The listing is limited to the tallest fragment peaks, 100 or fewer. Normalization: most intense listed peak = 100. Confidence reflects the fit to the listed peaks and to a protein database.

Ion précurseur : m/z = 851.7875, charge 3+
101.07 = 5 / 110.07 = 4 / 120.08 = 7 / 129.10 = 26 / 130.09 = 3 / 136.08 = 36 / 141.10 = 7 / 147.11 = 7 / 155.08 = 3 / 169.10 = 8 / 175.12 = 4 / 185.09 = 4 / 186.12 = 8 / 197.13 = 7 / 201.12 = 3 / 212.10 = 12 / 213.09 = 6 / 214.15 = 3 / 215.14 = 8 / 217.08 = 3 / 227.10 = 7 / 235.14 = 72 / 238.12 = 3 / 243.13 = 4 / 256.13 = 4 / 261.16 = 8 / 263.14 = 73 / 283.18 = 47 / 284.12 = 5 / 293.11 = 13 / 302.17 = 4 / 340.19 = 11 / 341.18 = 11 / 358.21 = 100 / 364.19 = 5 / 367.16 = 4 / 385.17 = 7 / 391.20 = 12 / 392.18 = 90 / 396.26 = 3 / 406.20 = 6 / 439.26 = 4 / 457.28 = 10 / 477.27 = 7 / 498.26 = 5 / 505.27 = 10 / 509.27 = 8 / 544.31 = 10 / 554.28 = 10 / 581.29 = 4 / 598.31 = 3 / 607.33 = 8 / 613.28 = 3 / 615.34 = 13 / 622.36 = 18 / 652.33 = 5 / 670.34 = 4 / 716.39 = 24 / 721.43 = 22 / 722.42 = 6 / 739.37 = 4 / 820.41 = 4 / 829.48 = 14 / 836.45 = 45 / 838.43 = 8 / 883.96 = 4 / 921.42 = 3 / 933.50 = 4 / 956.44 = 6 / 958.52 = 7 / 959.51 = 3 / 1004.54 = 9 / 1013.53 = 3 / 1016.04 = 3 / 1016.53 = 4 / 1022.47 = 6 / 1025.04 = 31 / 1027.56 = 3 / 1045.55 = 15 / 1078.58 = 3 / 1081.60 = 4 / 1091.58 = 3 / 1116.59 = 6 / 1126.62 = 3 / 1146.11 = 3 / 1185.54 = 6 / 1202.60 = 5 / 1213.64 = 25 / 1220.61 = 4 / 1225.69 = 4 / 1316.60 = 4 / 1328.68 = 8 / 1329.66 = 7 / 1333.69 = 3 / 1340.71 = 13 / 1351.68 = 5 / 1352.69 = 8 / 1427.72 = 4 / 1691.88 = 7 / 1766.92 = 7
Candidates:
1. VYQ[Deamidated]IPGKPEIVDPASELTASVPNK | 99%
Theoretical neutral mass: 2552.3374 Da; Intensity explained: 78%; Bond coverage: 19 of 23; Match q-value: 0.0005; Protein match: Advanced glycosylation end product-specific receptor (Ager, Q62151); Residues whose order the peaks leave open: V1-Y2, P5-K7, P8-E9
Fragment ions: y3 = 358.21 | b3 = 392.18 | b2 = 263.14 | a2 = 235.14 | internal-PGK = 283.18 | immonium Y = 136.08 | y20^2+ = 1025.04 | y1-H2O = 129.10 | y12 = 1213.64 | y7 = 716.39 | internal-PGKPEI = 622.36 | y10 = 1045.55 | y8 = 829.48 | b12 = 1340.71 | y6 = 615.34 | internal-YQ[Deamidated] = 293.11 | internal-PN = 212.10 | y3-NH3 = 341.18 | b4 = 505.27 | y4 = 457.28 | y5 = 544.31 | internal-PEIVD = 554.28 | internal-GK = 186.12 | y12^2+ = 607.33 | y2 = 261.16 | internal-PA = 169.10 | internal-PGKPE = 509.27 | y13 = 1328.68 | internal-LT = 215.14 | y1 = 147.11 | internal-PA-CO = 141.10 | internal-VP = 197.13 | y9 = 958.52 | a4 = 477.27 | internal-PE = 227.10 | internal-PASE = 385.17 | y17 = 1766.92 | y11 = 1116.59 | internal-YQ[Deamidated]I = 406.20 | internal-DP = 213.09 | internal-DPA = 284.12 | b9-H2O^2+ = 498.26 | a3 = 364.19 | internal-Q[Deamidated]I = 243.13 | internal-PEIV = 439.26 | internal-PAS = 256.13 | b11 = 1225.69 | y21^2+ = 1081.60 | y17^2+ = 883.96 | y14 = 1427.72 | y20-NH3^2+ = 1016.53 | internal-DP-CO = 185.09 | y20-H2O^2+ = 1016.04 | y6-NH3 = 598.31 | internal-IPGK = 396.26 | internal-PG = 155.08 | b9 = 1013.53 | b10 = 1126.62 | y22^2+ = 1146.11 | internal-PAS-H2O = 238.12 | internal-SE = 217.08 | y1-NH3 = 130.09 | y10-H2O = 1027.56

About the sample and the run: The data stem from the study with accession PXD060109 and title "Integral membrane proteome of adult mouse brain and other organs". The sample comes from Mus musculus. Sample details: genotype: wild type; material: lung; extract: integral membrane fraction (carbonate-extracted); time: adult. Enzyme used for proteolysis: trypsin.